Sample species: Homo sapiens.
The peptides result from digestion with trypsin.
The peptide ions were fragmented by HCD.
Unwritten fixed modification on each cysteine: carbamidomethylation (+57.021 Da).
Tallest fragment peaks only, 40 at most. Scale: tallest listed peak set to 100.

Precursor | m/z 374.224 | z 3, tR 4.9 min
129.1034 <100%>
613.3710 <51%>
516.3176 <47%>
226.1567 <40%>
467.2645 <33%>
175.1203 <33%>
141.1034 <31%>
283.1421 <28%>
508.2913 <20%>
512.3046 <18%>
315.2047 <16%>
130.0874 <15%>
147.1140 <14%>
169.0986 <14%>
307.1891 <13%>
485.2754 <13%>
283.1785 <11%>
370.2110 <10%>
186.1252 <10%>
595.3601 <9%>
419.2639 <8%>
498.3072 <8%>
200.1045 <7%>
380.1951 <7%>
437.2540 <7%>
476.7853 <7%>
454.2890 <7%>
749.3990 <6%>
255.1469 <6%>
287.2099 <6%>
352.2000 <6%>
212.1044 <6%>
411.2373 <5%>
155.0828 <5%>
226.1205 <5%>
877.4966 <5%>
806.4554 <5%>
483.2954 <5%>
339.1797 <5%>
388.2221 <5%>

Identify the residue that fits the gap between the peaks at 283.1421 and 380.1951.
For a gap of 97.0530, the match is proline (P), with residue mass 97.0528.

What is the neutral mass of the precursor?
Subtract 1.00728 from the m/z and multiply the result by 3: 1119.650 Da.

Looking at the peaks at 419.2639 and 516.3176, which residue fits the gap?
Spacing 97.0537 -> proline (P), residue mass 97.0528.

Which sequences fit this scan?
PAGGPKPPSGKK
Estimated probability: 0.99

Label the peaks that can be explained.
147.11 y1 | 419.26 y4 | 516.32 y5 | 613.37 y6 | 307.19 y6^2+ | 476.79 y10^2+ | 512.30 y11^2+ | 169.10 b2 | 226.12 b3 | 283.14 b4 | 380.20 b5 | 508.29 b6 | 129.10 y1-18 | 130.09 y1-17 | 315.20 y3-17 | 498.31 y5-18 | 595.36 y6-18 | 141.10 a2 | 255.15 a4 | 352.20 a5 | 155.08 GP internal | 186.13 GK internal | 212.10 GGP internal | 226.16 PK internal | 283.18 GPK internal | 370.21 PSGK internal | 467.26 PPSGK internal

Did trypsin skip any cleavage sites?
The enzyme failed to cut after K11, giving a count of 1.

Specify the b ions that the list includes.
b2, b3, b4, b5 and b6.